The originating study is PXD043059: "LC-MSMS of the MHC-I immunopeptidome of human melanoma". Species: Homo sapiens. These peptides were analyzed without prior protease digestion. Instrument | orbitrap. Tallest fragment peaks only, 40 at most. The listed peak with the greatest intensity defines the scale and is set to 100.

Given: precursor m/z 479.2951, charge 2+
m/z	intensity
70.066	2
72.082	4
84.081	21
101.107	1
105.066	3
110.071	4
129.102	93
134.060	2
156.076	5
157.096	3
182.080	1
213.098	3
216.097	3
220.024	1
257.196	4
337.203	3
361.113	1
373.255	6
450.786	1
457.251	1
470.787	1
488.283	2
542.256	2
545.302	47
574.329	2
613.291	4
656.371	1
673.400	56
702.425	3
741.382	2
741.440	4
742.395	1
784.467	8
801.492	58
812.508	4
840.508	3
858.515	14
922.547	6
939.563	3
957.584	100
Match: GVKKGDRVV
Confidence in the match: secure, 99%
Modifications: none
Chemical formula: C41H76N14O12
Theoretical neutral mass: 956.5767 Da
Error: -1.1 ppm
Cleavages seen: 8 of 8
Source protein: Acetoacetyl-CoA synthetase (AACS, Q86V21)
Taxon: Homo sapiens
Neutral mass: 956.576 Da
Order not shown by the fragments: none
What each peak is: 957.584 (parent); 129.102 (a2); 801.492 (y7); 673.400 (y6); 545.302 (y5); 84.081 (Imm-K-NH3); 784.467 (y7-NH3); 373.255 (y3); 257.196 (a3); 812.508 (a8); 72.082 (Imm-V); 741.440 (b7); 840.508 (b8); 337.203 (y6^2+); 157.096 (b2); 488.283 (y4); 101.107 (Imm-K); 656.371 (y6-NH3); 457.251 (KGDR internal); 470.787 (parent-NH3^2+); 450.786 (y8^2+)